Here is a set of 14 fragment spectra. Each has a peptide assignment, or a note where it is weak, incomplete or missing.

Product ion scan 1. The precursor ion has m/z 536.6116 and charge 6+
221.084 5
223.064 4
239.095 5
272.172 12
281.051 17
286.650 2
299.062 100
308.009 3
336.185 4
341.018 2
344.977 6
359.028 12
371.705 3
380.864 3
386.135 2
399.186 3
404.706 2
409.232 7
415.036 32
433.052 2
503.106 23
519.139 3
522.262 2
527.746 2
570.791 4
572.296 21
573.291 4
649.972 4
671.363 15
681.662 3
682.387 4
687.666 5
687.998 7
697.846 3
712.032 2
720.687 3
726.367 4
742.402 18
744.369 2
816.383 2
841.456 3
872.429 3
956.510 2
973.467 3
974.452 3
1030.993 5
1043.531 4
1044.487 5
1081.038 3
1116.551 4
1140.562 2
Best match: no reliable match

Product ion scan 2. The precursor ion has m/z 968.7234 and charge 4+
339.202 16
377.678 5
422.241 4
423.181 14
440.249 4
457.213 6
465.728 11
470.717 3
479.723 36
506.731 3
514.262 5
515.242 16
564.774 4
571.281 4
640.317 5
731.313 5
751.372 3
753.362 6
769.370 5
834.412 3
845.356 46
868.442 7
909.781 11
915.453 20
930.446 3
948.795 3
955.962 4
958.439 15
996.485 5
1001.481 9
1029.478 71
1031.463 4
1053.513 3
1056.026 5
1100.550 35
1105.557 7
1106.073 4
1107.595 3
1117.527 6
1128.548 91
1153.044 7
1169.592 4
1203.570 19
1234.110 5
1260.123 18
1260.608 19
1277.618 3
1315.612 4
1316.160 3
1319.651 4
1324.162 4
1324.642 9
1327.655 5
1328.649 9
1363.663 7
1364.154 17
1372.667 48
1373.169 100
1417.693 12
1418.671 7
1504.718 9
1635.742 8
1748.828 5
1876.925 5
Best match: RVEEGC[Carbamidomethyl]NLAVPQLTAEEVQLMSPKNEDKAVEESTA
Confidence in the match: 0.99
Backbone bonds with an ion: 17 of 34
Matched peaks:
339.202 16 PQL internal
377.678 5 ?
422.241 4 ?
423.181 14 b7++
440.249 4 PQLT internal
457.213 6 ?
465.728 11 ?
470.717 3 b8-H2O++
479.723 36 b8++
506.731 3 b9-NH3++
514.262 5 b4+
515.242 16 b9++
564.774 4 b10++
571.281 4 b5+
640.317 5 ?
731.313 5 b6+
751.372 3 ?
753.362 6 ?
769.370 5 ?
834.412 3 y8+
845.356 46 b7+
868.442 7 ?
909.781 11 ?
915.453 20 y25+++
930.446 3 y17-NH3++
948.795 3 ?
955.962 4 ?
958.439 15 b8+
996.485 5 ?
1001.481 9 a9+
1029.478 71 b9+
1031.463 4 ?
1053.513 3 b19-H2O++
1056.026 5 ?
1100.550 35 a10+
1105.557 7 ?
1106.073 4 ?
1107.595 3 ?
1117.527 6 y20++
1128.548 91 b10+
1153.044 7 y21++
1169.592 4 ?
1203.570 19 y22++
1234.110 5 ?
1260.123 18 y23++
1260.608 19 y23++ isotope
1277.618 3 ?
1315.612 4 y24-NH3++
1316.160 3 ?
1319.651 4 ?
1324.162 4 y24++
1324.642 9 y24++ isotope
1327.655 5 ?
1328.649 9 ?
1363.663 7 y25-H2O++
1364.154 17 y25-NH3++
1372.667 48 y25++
1373.169 100 y25++ isotope
1417.693 12 y13+
1418.671 7 ?
1504.718 9 y14+
1635.742 8 y15+
1748.828 5 y16+
1876.925 5 ?

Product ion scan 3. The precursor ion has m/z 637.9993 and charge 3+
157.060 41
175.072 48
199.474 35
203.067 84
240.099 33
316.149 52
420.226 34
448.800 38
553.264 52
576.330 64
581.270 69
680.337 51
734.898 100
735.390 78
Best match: no confident match

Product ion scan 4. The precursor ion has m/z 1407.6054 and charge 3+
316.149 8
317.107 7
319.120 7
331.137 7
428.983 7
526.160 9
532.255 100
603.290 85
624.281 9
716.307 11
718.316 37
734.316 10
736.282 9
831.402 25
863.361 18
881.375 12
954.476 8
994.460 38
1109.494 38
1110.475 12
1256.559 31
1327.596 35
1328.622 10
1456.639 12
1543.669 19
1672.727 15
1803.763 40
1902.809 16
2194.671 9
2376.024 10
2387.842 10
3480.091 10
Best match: unassigned

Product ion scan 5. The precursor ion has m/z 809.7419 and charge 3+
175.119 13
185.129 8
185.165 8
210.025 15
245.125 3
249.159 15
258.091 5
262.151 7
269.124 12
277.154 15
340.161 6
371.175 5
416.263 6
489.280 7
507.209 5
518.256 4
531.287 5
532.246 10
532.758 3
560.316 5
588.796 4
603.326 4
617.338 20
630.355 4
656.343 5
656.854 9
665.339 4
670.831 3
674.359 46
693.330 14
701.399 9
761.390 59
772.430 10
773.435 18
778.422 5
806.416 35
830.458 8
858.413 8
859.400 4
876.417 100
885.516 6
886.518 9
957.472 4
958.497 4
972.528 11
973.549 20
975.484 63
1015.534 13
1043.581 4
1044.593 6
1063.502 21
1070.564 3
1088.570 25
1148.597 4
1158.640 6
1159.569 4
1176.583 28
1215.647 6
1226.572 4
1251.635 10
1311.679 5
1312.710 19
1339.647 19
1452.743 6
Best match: IAEQNHLPC[Carbamidomethyl]IYLVDSGGANLSR
Confidence in the match: 0.99
Backbone bonds with an ion: 15 of 21
Matched peaks:
175.119 13 y1+
185.129 8 b2+
185.165 8 ?
210.025 15 ?
245.125 3 y2-NH3+
249.159 15 IY-CO internal
258.091 5 PC[Carbamidomethyl] internal
262.151 7 y2+
269.124 12 ?
277.154 15 IY internal
340.161 6 ?
371.175 5 LPC[Carbamidomethyl] internal
416.263 6 ?
489.280 7 y4+
507.209 5 ?
518.256 4 ?
531.287 5 ?
532.246 10 ?
532.758 3 ?
560.316 5 y5+
588.796 4 b10++
603.326 4 ?
617.338 20 y6+
630.355 4 ?
656.343 5 y7-H2O+
656.854 9 ?
665.339 4 a6+
670.831 3 ?
674.359 46 y7+
693.330 14 b6+
701.399 9 ?
761.390 59 y8+
772.430 10 ?
773.435 18 ?
778.422 5 a7+
806.416 35 b7+
830.458 8 ?
858.413 8 y9-H2O+
859.400 4 ?
876.417 100 y9+
885.516 6 ?
886.518 9 ?
957.472 4 y10-H2O+
958.497 4 ?
972.528 11 ?
973.549 20 ?
975.484 63 y10+
1015.534 13 ?
1043.581 4 ?
1044.593 6 ?
1063.502 21 b9+
1070.564 3 y11-H2O+
1088.570 25 y11+
1148.597 4 a10+
1158.640 6 ?
1159.569 4 ?
1176.583 28 b10+
1215.647 6 ?
1226.572 4 ?
1251.635 10 y12+
1311.679 5 ?
1312.710 19 ?
1339.647 19 b11+
1452.743 6 b12+

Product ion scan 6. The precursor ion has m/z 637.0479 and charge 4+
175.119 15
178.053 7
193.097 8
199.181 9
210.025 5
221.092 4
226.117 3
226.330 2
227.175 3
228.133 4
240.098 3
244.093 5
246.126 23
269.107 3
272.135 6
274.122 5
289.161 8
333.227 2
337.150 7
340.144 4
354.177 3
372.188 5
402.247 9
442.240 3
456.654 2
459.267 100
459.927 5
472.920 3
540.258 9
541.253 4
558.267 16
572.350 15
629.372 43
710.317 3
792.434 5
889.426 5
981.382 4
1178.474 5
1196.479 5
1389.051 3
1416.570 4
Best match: none found

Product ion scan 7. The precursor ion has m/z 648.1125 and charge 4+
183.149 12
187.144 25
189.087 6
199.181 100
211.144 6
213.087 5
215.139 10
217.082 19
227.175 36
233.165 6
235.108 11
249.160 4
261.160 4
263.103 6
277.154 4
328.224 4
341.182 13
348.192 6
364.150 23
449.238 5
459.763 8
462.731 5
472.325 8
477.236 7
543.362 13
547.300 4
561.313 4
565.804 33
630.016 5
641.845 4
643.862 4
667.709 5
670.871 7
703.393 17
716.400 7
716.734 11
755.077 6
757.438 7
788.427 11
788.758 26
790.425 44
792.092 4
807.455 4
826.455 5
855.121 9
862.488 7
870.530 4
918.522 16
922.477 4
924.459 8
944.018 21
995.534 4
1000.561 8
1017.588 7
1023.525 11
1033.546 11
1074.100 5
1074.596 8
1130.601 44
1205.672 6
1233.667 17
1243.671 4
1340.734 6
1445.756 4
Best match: LLTDFLYQRVPLPDKSC[Carbamidomethyl]AAILR
Confidence in the match: 0.99
Backbone bonds with an ion: 13 of 21
Matched peaks:
183.149 12 PL-CO internal
187.144 25 LT-CO internal
189.087 6 TD-CO internal
199.181 100 a2+
211.144 6 PL internal
213.087 5 PD internal
215.139 10 LT internal
217.082 19 TD internal
227.175 36 b2+
233.165 6 FL-CO internal
235.108 11 DF-CO internal
249.160 4 LY-CO internal
261.160 4 FL internal
263.103 6 DF internal
277.154 4 LY internal
328.224 4 b3+
341.182 13 PDK internal
348.192 6 ?
364.150 23 TDF internal
449.238 5 ?
459.763 8 y8++
462.731 5 ?
472.325 8 y4+
477.236 7 LTDF internal
543.362 13 y5+
547.300 4 YQRV internal
561.313 4 LYQR internal
565.804 33 y10++
630.016 5 ?
641.845 4 ?
643.862 4 precursor-NH3++++
667.709 5 ?
670.871 7 y12++
703.393 17 ?
716.400 7 y18+++
716.734 11 y18+++ isotope
755.077 6 ?
757.438 7 ?
788.427 11 y20+++
788.758 26 y20+++ isotope
790.425 44 y7+
792.092 4 ?
807.455 4 ?
826.455 5 ?
855.121 9 ?
862.488 7 y15++
870.530 4 ?
918.522 16 y8+
922.477 4 ?
924.459 8 ?
944.018 21 b16++
995.534 4 ?
1000.561 8 y17++
1017.588 7 ?
1023.525 11 ?
1033.546 11 y9+
1074.100 5 y18++
1074.596 8 y18++ isotope
1130.601 44 y10+
1205.672 6 ?
1233.667 17 ?
1243.671 4 ?
1340.734 6 y12+
1445.756 4 ?

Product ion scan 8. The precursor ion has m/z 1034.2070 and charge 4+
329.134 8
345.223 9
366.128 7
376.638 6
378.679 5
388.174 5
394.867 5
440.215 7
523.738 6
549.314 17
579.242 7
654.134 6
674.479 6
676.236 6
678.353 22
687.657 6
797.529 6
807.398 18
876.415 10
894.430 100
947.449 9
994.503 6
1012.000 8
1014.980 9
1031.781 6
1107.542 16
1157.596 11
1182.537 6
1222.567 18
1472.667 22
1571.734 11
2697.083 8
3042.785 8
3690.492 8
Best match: not identified

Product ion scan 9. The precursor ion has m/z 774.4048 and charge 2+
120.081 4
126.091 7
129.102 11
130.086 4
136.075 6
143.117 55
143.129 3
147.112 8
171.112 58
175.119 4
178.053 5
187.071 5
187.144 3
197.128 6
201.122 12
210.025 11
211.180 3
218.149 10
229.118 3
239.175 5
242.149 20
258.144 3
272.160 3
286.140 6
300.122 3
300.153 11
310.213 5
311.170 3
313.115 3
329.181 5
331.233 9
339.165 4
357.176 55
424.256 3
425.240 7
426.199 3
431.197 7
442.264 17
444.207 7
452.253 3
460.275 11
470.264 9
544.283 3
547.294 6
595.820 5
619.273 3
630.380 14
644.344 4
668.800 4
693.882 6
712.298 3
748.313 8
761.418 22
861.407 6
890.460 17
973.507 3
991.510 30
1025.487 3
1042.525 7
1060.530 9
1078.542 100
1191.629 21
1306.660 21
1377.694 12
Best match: GLADISTEMK[Acetyl]ELAK
Confidence in the match: 0.99
Backbone bonds with an ion: 12 of 13
Matched peaks:
120.081 4 ?
126.091 7 immonium K(ac)-NH3
129.102 11 y1-H2O+
130.086 4 y1-NH3+
136.075 6 ?
143.117 55 a2+
143.129 3 ?
147.112 8 y1+
171.112 58 b2+
175.119 4 ?
178.053 5 ?
187.071 5 AD internal
187.144 3 ?
197.128 6 ?
201.122 12 y2-NH3+
210.025 11 ?
211.180 3 ?
218.149 10 y2+
229.118 3 DI internal
239.175 5 ?
242.149 20 b3+
258.144 3 ?
272.160 3 K[Acetyl]E-CO internal
286.140 6 ?
300.122 3 ?
300.153 11 K[Acetyl]E internal
310.213 5 ?
311.170 3 ?
313.115 3 ?
329.181 5 a4+
331.233 9 y3+
339.165 4 b4-H2O+
357.176 55 b4+
424.256 3 ?
425.240 7 ?
426.199 3 ?
431.197 7 EMK[Acetyl] internal
442.264 17 y4-H2O+
444.207 7 ?
452.253 3 b5-H2O+
460.275 11 y4+
470.264 9 b5+
544.283 3 MK[Acetyl]EL internal
547.294 6 ?
595.820 5 ?
619.273 3 ?
630.380 14 y5+
644.344 4 ?
668.800 4 ?
693.882 6 ?
712.298 3 ?
748.313 8 ?
761.418 22 y6+
861.407 6 ?
890.460 17 y7+
973.507 3 y8-H2O+
991.510 30 y8+
1025.487 3 ?
1042.525 7 ?
1060.530 9 y9-H2O+
1078.542 100 y9+
1191.629 21 y10+
1306.660 21 y11+
1377.694 12 y12+

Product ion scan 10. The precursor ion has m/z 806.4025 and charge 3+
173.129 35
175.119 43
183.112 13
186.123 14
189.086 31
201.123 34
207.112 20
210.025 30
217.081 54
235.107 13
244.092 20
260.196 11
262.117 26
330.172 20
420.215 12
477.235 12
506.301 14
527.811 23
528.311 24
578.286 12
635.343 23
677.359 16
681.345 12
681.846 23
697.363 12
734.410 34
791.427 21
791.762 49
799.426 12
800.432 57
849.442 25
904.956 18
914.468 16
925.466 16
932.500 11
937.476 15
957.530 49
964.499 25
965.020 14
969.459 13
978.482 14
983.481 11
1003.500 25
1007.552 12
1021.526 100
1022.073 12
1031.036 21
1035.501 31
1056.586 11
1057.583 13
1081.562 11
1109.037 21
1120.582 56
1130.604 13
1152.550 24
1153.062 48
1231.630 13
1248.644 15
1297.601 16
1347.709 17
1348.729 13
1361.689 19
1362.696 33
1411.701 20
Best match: ISFNEETGKYQVGTEVEM[Oxidation]VIK
Confidence in the match: 0.99
Backbone bonds with an ion: 14 of 20
Matched peaks:
173.129 35 a2+
175.119 43 ?
183.112 13 b2-H2O+
186.123 14 GK internal
189.086 31 ?
201.123 34 b2+
207.112 20 SF-CO internal
210.025 30 ?
217.081 54 ?
235.107 13 SF internal
244.092 20 NE internal
260.196 11 y2+
262.117 26 FN internal
330.172 20 ?
420.215 12 ?
477.235 12 ?
506.301 14 y4+
527.811 23 ?
528.311 24 ?
578.286 12 ?
635.343 23 y5+
677.359 16 ?
681.345 12 ?
681.846 23 ?
697.363 12 ?
734.410 34 y6+
791.427 21 ?
791.762 49 ?
799.426 12 ?
800.432 57 ?
849.442 25 y15++
904.956 18 y16-H2O++
914.468 16 ?
925.466 16 ?
932.500 11 ?
937.476 15 ?
957.530 49 y9-CH4SO+
964.499 25 y8+
965.020 14 ?
969.459 13 ?
978.482 14 y17++
983.481 11 ?
1003.500 25 y9-H2O+
1007.552 12 ?
1021.526 100 y9+
1022.073 12 ?
1031.036 21 ?
1035.501 31 y18++
1056.586 11 y10-CH4SO+
1057.583 13 y10-CH4SO+ isotope
1081.562 11 ?
1109.037 21 y19++
1120.582 56 y10+
1130.604 13 ?
1152.550 24 y20++
1153.062 48 y20++ isotope
1231.630 13 y11-NH3+
1248.644 15 y11+
1297.601 16 b11+
1347.709 17 y12-CH4SO+
1348.729 13 y12-CH4SO+ isotope
1361.689 19 ?
1362.696 33 ?
1411.701 20 y12+

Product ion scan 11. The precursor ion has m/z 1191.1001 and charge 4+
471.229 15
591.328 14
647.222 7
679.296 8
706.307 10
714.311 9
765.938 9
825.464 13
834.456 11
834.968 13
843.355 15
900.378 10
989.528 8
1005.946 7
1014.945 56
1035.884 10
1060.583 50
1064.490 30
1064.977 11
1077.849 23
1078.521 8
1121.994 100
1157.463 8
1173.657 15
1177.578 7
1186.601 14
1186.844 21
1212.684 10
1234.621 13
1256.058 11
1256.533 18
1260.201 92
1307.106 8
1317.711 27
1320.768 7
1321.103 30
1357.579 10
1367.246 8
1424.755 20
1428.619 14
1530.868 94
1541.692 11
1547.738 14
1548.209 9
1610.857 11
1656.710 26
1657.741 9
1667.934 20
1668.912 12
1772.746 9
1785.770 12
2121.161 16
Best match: no confident match

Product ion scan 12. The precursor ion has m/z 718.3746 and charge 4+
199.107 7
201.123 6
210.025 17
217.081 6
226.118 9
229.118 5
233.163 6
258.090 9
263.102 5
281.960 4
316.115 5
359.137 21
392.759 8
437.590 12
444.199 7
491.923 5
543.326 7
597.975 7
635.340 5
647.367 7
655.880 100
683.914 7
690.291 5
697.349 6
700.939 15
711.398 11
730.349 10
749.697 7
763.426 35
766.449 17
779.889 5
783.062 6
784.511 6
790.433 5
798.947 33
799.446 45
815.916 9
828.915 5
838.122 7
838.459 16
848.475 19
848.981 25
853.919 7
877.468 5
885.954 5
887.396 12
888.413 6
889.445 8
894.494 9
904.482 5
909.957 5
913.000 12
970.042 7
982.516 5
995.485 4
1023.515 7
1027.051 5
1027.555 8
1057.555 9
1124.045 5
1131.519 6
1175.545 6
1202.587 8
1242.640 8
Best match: no reliable match

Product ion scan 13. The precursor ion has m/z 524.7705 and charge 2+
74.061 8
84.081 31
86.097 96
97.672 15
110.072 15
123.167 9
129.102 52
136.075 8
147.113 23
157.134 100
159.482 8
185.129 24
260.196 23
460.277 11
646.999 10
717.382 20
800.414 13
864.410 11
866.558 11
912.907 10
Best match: ALM[Oxidation]EQAELK
Confidence in the match: 0.99
Backbone bonds with an ion: 5 of 8
Matched peaks:
74.061 8 ?
84.081 31 immonium K-NH3
86.097 96 immonium L/I
97.672 15 ?
110.072 15 ?
123.167 9 ?
129.102 52 y1-H2O+
136.075 8 ?
147.113 23 y1+
157.134 100 a2+
159.482 8 ?
185.129 24 b2+
260.196 23 y2+
460.277 11 y4+
646.999 10 ?
717.382 20 y6+
800.414 13 y7-CH4SO+
864.410 11 y7+
866.558 11 ?
912.907 10 ?

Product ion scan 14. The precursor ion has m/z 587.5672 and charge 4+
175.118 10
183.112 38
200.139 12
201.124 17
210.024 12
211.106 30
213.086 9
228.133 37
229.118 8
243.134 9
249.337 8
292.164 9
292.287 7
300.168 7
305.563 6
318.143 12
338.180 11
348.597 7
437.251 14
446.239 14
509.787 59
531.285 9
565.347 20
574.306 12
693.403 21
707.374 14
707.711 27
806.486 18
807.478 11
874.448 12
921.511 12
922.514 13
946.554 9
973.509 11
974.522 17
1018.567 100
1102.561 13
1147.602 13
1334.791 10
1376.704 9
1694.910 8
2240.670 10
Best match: NPK[Acetyl]YKWLEVEPDIQKVYR
Confidence in the match: 0.60
Alternative assignments: [Acetyl]-NPKYKWLEVEPDIQKVYR (0.20); NPKYK[Acetyl]WLEVEPDIQKVYR (0.20)
Matched peaks (first sequence):
175.118 10 y1+
183.112 38 ?
200.139 12 ?
201.124 17 EV-CO internal
210.024 12 ?
211.106 30 EV-H2O internal
213.086 9 PD internal
228.133 37 ?
229.118 8 EV internal
243.134 9 LE internal
249.337 8 ?
292.164 9 YK internal
292.287 7 ?
300.168 7 WL internal
305.563 6 ?
318.143 12 ?
338.180 11 y2+
348.597 7 ?
437.251 14 y3+
446.239 14 ?
509.787 59 y8++
531.285 9 ?
565.347 20 y4+
574.306 12 y9++
693.403 21 y5+
707.374 14 ?
707.711 27 ?
806.486 18 y6+
807.478 11 y6+ isotope
874.448 12 ?
921.511 12 y7+
922.514 13 y7+ isotope
946.554 9 ?
973.509 11 ?
974.522 17 y15-H2O++
1018.567 100 y8+
1102.561 13 ?
1147.602 13 y9+
1334.791 10 ?
1376.704 9 ?
1694.910 8 ?
2240.670 10 ?

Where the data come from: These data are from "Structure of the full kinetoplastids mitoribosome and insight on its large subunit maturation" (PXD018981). Organisms in this study: Leishmania tarentolae and Trypanosoma cruzi cruzi. Data were collected on Q Exactive.